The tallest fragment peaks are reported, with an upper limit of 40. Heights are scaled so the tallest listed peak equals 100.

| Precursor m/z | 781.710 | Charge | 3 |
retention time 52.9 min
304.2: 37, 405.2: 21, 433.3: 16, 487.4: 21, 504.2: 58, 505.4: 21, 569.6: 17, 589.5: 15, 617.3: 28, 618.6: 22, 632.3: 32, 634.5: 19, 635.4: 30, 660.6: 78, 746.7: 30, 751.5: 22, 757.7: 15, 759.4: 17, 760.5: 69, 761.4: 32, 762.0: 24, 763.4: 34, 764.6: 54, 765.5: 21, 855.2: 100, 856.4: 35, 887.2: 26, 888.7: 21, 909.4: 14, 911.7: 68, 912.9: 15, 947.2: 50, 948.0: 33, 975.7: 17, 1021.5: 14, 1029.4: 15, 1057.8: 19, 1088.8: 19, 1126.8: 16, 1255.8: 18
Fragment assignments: [(760.5, "y6"), (911.7, "b16-H2O++"), (504.2, "y4"), (947.2, "b17-H2O++"), (304.2, "y2"), (632.3, "y5"), (761.4, "y6 M+1"), (887.2, "y15++"), (888.7, "y7"), (1088.8, "y9"), (1255.8, "b11"), (433.3, "y3"), (909.4, "b8-H2O")]
Best candidate: ENVLDRAEQAEAEQKQAEER
Estimated confidence: probable
Competing matches: none close
Monoisotopic mass: 2342.1098 Da | Explained intensity: 38% | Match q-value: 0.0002 | Protein: Tropomyosin alpha-3 chain (Tpm3, P21107) | Precursor neutral mass: 2342.108 Da | Stretches of unproven order: E1-D5, R6-E11, A12-E13, E19-R20

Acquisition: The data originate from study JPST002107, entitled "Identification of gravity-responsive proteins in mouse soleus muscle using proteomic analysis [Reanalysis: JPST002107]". Sample from Mus musculus. Sample conditions: strain: C57BL/6J; material: soleus muscle; treatment: spaceflight. Proteolysis was carried out with trypsin. The peptides were measured on LTQ Orbitrap Elite. The fragment scans are low resolution (about ±0.5 m/z).